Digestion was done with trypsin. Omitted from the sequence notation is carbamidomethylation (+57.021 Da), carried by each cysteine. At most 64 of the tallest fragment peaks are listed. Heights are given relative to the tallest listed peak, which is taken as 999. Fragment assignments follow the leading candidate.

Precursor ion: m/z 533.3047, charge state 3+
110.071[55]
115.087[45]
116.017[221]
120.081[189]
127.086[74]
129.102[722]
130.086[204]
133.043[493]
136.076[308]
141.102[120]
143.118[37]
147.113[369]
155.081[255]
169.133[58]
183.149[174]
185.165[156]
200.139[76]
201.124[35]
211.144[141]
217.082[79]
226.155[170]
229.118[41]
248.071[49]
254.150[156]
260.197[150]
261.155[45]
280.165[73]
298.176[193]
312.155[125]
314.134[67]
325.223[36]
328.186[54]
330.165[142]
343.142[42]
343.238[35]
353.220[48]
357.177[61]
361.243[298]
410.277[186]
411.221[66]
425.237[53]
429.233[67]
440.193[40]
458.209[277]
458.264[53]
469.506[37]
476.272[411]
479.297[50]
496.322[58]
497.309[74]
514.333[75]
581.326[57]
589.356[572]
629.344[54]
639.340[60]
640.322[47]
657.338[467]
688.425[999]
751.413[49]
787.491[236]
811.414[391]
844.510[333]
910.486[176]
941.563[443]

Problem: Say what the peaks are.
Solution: y(1)+ +K at 147.113, y(2)+ +L at 260.197, y(3)+ +T at 361.243, y(4)+ +D at 476.272, y(5)+ +L at 589.356, y(6)+ +V at 688.425, y(7)+ +V at 787.491, y(8)+ +G at 844.510, y(9)+ +P at 941.563, b(2)+ +KA at 200.139, b(4)+ +PL at 410.277, b(5)+ +S at 497.309, b(6)+ +C at 657.338, b(8)+ +PG at 811.414, b(9)+ +V at 910.486, y(1)-H2O+ at 129.102, y(1)-NH3+ at 130.086, y(3)-H2O+ at 343.238, y(4)-H2O+ at 458.264, b(3)-NH3+ at 280.165, b(5)-H2O+ at 479.297, a(6)+ at 629.344, PG-CO internal at 127.086, PG internal at 155.081, PL-CO internal at 183.149, LS internal at 201.124, PL internal at 211.144, DT internal at 217.082, LD internal at 229.118, SC internal at 248.071, PGV internal at 254.150, PLS internal at 298.176, LDT-H2O internal at 312.155, VLD internal at 328.186, LDT internal at 330.165, PGVV internal at 353.220, VLDT internal at 429.233, PLSC internal at 458.209, PGVVLD internal at 581.326, immonium C(cam) at 133.043

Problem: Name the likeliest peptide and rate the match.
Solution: KAPLSCPGVVLDTLK
Estimated confidence: 99%

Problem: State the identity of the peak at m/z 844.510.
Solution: The peak at m/z 844.510 belongs to y(8)+, i.e. the last 8 residues (GVVLDTLK), charge 1+.

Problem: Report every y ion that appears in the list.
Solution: y1, y2, y3, y4, y5, y6, y7, y8 and y9.

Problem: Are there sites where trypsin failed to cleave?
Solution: 1, on the C-terminal side of K1.